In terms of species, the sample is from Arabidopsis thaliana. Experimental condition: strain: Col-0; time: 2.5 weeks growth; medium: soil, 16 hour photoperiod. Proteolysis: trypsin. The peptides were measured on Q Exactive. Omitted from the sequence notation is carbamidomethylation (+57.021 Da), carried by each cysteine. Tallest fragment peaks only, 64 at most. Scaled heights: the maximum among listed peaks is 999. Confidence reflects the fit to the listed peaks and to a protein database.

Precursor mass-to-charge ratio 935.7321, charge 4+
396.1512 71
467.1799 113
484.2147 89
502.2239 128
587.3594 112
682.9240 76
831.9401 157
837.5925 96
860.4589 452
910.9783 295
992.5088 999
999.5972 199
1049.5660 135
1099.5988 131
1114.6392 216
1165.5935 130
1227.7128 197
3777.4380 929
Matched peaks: {"587.3594": "y5+", "999.5972": "y9+", "1114.6392": "y10+", "1227.7128": "y11+", "831.9401": "y15++", "860.4589": "y16++", "910.9783": "y17++", "992.5088": "y18++", "502.2239": "b5+", "484.2147": "b5-H2O+"}
Possible sequences:
* QSQSAPLTVEEQIMTIYTGTNGYLDGLEIGQVRK: 90%
Mods: none | Elemental formula: C162H263N43O56S | Share of listed intensity explained: 63% | Protein: ATP synthase subunit alpha, chloroplastic (atpA, P56757) | Observed mass: 3738.899 Da